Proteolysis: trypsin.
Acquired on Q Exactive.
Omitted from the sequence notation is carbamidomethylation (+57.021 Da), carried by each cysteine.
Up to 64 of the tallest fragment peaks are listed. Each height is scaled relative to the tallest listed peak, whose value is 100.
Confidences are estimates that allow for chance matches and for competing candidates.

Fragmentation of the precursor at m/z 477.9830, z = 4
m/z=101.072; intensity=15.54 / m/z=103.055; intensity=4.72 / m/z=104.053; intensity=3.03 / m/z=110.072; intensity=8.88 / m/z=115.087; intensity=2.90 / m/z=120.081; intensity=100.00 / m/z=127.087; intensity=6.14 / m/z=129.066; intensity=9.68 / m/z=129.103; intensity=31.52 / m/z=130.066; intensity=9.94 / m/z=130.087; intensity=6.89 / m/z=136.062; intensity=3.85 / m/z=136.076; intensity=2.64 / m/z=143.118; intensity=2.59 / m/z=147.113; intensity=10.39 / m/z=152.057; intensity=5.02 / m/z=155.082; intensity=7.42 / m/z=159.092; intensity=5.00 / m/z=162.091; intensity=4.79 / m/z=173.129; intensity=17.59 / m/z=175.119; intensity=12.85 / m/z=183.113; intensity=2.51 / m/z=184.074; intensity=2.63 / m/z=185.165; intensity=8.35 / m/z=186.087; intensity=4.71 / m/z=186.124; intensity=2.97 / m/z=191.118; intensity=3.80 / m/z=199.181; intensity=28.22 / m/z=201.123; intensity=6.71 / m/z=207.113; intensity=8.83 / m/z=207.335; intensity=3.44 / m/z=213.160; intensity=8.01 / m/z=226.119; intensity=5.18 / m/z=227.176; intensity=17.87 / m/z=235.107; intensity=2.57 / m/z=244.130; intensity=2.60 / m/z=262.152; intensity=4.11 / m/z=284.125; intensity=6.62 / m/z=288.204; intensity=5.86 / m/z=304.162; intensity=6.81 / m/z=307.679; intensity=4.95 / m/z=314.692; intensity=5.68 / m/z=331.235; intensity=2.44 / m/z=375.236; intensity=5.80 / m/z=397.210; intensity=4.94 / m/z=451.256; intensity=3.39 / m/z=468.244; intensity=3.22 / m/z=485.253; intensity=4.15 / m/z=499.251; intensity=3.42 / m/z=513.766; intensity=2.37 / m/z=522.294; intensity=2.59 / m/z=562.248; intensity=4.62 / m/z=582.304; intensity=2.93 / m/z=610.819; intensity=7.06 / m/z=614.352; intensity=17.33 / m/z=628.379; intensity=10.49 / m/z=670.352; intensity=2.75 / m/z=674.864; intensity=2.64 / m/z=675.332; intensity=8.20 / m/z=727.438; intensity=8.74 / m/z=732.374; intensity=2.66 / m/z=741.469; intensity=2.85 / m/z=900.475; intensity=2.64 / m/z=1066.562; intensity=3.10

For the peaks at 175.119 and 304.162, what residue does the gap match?
The separation is 129.043, consistent with glutamate (E) at residue mass 129.043.

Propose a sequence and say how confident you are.
1) FSLDKGPPS[+79.9663]PKLEEER (99%)

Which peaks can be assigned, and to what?
120.08: imm F, 175.12: y1, 207.11: a2, 235.11: b2, 304.16: y2, 485.25: y8-H3PO4++, 562.25: y4, 582.30: y10-H3PO4++, 610.82: y11-H3PO4++, 674.86: y12-H3PO4++, 675.33: y5, 732.37: y13-H3PO4++, 900.48: y7, 1066.56: y9-H3PO4

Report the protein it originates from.
non-specific serine/threonine protein kinase (stk-38, Q7SBC1), residues 702 to 717.

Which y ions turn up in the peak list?
y1, y2, y4, y5 and y7.

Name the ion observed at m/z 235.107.
For m/z 235.107, the assignment is b2: the first 2 residues (FS), charge 1+.